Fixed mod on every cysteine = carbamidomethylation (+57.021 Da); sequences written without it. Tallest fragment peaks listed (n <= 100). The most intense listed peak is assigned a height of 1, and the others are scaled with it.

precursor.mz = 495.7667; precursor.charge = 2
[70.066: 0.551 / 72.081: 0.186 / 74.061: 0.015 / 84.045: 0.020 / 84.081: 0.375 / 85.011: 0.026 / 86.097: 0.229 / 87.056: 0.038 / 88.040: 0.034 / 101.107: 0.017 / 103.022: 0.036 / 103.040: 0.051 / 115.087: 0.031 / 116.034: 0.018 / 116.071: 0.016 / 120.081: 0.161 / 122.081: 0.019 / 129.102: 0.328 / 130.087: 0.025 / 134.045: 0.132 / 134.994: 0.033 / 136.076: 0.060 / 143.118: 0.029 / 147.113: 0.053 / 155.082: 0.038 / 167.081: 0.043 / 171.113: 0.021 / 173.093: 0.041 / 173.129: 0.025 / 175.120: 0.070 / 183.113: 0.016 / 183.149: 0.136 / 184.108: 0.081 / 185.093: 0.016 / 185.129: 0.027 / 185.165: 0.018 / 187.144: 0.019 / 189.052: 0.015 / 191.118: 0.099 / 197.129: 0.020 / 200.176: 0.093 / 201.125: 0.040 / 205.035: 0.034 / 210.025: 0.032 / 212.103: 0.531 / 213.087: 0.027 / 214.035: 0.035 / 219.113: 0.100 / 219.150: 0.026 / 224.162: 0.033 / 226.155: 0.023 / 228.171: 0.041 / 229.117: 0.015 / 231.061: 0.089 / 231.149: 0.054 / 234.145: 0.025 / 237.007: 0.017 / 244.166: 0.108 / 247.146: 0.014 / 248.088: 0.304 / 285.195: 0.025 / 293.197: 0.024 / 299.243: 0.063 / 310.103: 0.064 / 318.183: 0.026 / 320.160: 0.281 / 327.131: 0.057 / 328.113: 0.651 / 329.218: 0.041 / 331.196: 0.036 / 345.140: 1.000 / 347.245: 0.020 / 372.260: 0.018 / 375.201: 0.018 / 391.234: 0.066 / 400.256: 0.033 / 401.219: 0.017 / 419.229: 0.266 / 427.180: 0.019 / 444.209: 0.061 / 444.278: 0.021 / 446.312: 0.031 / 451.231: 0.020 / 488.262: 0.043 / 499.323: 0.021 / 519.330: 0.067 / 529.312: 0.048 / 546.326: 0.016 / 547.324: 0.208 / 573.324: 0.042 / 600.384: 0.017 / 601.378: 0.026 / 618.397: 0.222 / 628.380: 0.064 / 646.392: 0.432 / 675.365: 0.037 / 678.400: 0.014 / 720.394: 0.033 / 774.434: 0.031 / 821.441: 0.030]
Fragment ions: 70.07 immonium P, 72.08 immonium V, 74.06 immonium T, 84.08 immonium K-NH3, 87.06 immonium N, 88.04 immonium D, 101.11 a1, 116.03 y1-H2O, 120.08 immonium F, 134.05 y1, 155.08 internal TA-H2O, 173.09 internal TA, 173.13 internal VT-CO, 183.11 internal VT-H2O, 184.11 internal PN-CO, 191.12 internal AF-CO, 197.13 internal VP, 200.18 a2, 201.13 internal VT, 212.10 internal PN, 219.11 internal AF, 219.15 internal FV-CO, 228.17 b2, 231.06 y2-NH3, 247.15 internal FV, 248.09 y2, 318.18 internal AFV, 320.16 internal TAF, 327.13 y3-H2O, 328.11 y3-NH3, 329.22 b3, 345.14 y3, 372.26 a4, 400.26 b4, 419.23 internal VTAF, 427.18 y4-NH3, 444.21 y4, 519.33 a5, 529.31 b5-H2O, 547.32 b5, 618.40 a6, 628.38 b6-H2O, 646.39 b6
Leading candidate: KVTAFVPND - 99%
Modified residues: none
Calculated monoisotopic mass: 989.5182 Da
Precursor mass error: +0.7 ppm
Intensity explained: 73%
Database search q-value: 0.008
Observed mass: 989.519 Da
Peptide ends: one end was not made by the enzyme

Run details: Species in the dataset: Chlamydomonas reinhardtii and Saccharomyces cerevisiae. Conditions of this sample: material: cell lysate; medium: full medium with 2% glucose; extract: GFP-Trap co-immunoprecipitation, on-bead tryptic digest. Cleavage enzyme: trypsin. Data acquired on Q Exactive HF. Fragment peaks have been charge-reduced to 1+ wherever their charge could be determined.